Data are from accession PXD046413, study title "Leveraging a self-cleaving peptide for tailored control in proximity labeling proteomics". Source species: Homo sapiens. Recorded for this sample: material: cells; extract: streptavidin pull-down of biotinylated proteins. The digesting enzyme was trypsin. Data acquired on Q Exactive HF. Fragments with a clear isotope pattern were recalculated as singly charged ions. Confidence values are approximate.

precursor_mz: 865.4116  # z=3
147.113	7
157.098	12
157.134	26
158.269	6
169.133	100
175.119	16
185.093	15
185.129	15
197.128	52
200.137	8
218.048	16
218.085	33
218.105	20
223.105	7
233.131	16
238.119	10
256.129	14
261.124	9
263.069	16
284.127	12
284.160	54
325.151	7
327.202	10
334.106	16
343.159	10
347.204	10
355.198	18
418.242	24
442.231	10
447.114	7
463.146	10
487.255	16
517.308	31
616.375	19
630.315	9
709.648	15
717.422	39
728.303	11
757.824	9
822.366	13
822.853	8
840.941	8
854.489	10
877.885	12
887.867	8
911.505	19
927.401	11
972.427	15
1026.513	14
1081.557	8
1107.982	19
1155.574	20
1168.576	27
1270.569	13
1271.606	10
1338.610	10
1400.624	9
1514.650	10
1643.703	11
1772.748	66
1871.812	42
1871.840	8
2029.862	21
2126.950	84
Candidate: AIPVSPSAVEEDEDEDGHTVVATAR
Estimated confidence: 0.99
Competing matches: nothing close
Elemental formula: C108H172N30O44
Calculated monoisotopic mass: 2593.2144 Da
Matched intensity: 66%
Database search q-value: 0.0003
Protein: Tight junction protein 1 (TJP1, Q07157)
Location: 1613-1637
Species: Homo sapiens
Neutral mass: 2593.213 Da
Stretches of unproven order: A1-I2, P3-S5, S7-A8, D12-D14, T23-A24
Fragment matches:
ion	m/z
y1	175.119
y3	347.204
y4	418.242
y5	517.308
y6	616.375
y7	717.422
y8	854.489
y9	911.505
y10	1026.513
y11	1155.574
y14	1514.650
y15	1643.703
y15++	822.366
y16	1772.748
y17	1871.812
y19	2029.862
y20	2126.950
b2	185.129
y16-H2O++	877.885
y17-H2O++	927.401
a2	157.134
SP-CO internal	157.098
PV-CO internal	169.133
SP internal	185.093
PV internal	197.128
PSA-H2O internal	238.119
PSA internal	256.129
PVS internal	284.160
SPSA internal	343.159
PSAV internal	355.198